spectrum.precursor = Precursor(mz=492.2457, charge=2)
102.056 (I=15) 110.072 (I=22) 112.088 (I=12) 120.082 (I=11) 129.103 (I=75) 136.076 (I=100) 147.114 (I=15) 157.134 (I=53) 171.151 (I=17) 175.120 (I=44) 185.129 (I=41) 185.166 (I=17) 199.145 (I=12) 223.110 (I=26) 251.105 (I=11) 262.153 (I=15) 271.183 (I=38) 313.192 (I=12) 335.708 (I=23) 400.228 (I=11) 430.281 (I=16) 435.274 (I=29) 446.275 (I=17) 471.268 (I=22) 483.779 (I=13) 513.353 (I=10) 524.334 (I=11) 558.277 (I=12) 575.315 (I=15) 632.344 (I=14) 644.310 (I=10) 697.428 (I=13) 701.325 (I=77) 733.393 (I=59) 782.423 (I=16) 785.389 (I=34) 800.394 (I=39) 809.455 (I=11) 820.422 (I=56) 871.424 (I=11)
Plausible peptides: {"YSGTESLAR": "firm, 99%"}
Modifications: none
Formula: C41H66N12O16
Calculated monoisotopic mass: 982.4720 Da
Error: +4.9 ppm
Explained intensity: 34%
Bond coverage: 5 of 8
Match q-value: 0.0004
Precursor neutral mass: 982.477 Da
What each peak is:
- 102.056: imm(E)
- 112.088: imm(R-NH3)
- 136.076: imm(Y)
- 175.120: y1
- 223.110: a2
- 251.105: b2
- 446.275: y4
- 575.315: y5
- 733.393: y7
- 820.422: y8

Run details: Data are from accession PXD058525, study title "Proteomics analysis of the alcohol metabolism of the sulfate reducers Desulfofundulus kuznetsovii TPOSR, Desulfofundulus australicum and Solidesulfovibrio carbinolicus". Sample conditions: material: cells; genotype: wild type; treatment: electron donor: methanol; dose: 20 mM; medium: sulfate basal medium with cobalt and vitamin B12; time: mid-exponential phase. Protein digestion was performed with trypsin. Fragmentation: HCD; instrument: Orbitrap Exploris 480.